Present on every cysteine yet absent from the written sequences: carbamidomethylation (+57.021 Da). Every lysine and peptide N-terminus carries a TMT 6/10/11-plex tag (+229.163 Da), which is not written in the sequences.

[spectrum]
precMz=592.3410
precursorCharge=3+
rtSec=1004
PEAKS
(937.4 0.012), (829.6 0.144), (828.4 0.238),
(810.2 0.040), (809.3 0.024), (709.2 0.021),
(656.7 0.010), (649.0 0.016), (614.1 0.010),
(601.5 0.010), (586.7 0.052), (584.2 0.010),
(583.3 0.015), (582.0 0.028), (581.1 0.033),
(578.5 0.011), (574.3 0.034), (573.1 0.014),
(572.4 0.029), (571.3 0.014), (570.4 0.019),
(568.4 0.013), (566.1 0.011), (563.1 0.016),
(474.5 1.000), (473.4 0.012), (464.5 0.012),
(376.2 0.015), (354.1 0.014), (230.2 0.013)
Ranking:
- EAAIVDPVQPQK with a sodium ion in place of a proton (+21.982 Da); the site is not settled (0.30)
- ALLSM[+15.9949]CQRPPK (0.25)
More than one sequence is compatible with the scan.
Measured neutral mass: 1774.001 Da
Fragment ions for the first candidate: y5 = 828.4, y8^2 = 581.1, y11^2 = 709.2, b7^2 = 474.5, y8-18^2 = 572.4, precursor-18^3 = 586.7, y5 iso1 = 829.6

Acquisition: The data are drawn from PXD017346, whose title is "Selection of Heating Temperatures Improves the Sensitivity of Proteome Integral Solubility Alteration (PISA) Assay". Organism: Homo sapiens. Proteolytic enzyme: trypsin. Run on Orbitrap Fusion, fragmented with CID. The fragment scans are low resolution (about ±0.5 m/z).